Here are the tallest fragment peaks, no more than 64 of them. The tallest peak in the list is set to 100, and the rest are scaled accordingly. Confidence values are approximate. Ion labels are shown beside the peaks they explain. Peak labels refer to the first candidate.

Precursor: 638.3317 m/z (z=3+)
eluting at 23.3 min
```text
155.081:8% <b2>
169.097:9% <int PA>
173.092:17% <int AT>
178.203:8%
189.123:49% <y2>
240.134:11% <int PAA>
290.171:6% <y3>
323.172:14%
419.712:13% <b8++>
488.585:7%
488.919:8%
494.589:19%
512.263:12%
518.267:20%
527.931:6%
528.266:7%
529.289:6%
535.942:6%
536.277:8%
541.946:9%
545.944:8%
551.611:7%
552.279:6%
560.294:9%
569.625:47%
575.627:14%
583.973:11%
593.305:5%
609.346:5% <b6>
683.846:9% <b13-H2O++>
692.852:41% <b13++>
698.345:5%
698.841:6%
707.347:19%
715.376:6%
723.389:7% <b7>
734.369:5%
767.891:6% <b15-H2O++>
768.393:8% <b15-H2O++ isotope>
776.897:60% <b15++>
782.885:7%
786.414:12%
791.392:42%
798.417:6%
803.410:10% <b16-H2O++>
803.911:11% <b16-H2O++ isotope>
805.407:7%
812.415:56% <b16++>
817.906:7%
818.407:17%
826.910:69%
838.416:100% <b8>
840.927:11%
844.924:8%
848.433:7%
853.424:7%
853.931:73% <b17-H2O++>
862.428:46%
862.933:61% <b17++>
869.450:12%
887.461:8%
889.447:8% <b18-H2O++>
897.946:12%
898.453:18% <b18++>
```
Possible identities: {"PGQRAVNDPKYGTPAATAV": "99%"}
Mods: none
Calculated mass: 1911.9803 Da
Explained intensity: 51%
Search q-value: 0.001
From protein: Uncharacterized protein (LOC112281375, A9SPV7)
Protein positions: 156-174
Taxon: Physcomitrium patens
Order taken from the database: P1-G2, Q3-V6, P9-T13, P14-A15

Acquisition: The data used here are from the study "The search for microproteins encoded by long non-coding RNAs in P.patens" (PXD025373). Derived from Physcomitrium patens. Sample details: material: gametophore; extract: endogenous peptides. Keep in mind that nobody digested this sample with a protease before measuring it. The instrument in this experiment was Q Exactive HF; ions were fragmented by HCD.